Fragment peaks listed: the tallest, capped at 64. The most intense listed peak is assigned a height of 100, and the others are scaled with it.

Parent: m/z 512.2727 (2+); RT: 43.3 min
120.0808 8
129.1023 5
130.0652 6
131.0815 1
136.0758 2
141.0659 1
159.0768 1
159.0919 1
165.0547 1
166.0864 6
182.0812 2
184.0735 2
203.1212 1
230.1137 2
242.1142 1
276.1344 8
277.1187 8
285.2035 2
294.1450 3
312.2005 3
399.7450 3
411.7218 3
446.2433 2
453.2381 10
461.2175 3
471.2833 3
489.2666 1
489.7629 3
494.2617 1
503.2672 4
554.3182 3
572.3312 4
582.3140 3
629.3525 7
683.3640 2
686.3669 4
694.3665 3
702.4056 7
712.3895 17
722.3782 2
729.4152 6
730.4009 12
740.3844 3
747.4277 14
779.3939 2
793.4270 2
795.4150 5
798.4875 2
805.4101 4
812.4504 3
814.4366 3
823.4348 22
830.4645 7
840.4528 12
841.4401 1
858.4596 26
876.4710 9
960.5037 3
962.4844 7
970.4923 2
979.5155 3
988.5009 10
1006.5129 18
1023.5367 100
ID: RKWTGTQF
Est. probability: 99%
Modified residues: none
Molecular formula: C47H70N14O12
Monoisotopic mass: 1022.5298 Da
Error: +1.1 ppm
Explained intensity: 56%
Backbone bonds with an ion: 6 of 7
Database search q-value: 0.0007
Order taken from the database: R1-K2
Fragment assignments:
m/z 1023.5367: p+
m/z 858.4596: b7+
m/z 712.3895: b6-H2O+
m/z 840.4528: b7-H2O+
m/z 730.4009: b6+
m/z 277.1187: y2-NH3+
m/z 276.1344: y2-H2O+
m/z 120.0808: immonium F
m/z 702.4056: a6+
m/z 629.3525: b5+
m/z 830.4645: a7+
m/z 166.0864: y1+
m/z 572.3312: b4+
m/z 503.2672: p-H2O++
m/z 471.2833: b3+
m/z 294.1450: y2+
m/z 554.3182: b4-H2O+
m/z 285.2035: b2+
m/z 159.0919: immonium W
m/z 841.4401: b7-NH3+

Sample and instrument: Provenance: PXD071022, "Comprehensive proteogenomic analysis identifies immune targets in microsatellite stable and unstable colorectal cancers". The analysed material came from Homo sapiens. Sample details: material: primary tumor tissue (colon); clinical group: colorectal adenocarcinoma; extract: HLA class I peptides (W6/32 immunoprecipitation). No enzymatic digestion preceded the measurement of these peptides. These spectra were measured on Orbitrap Ascend.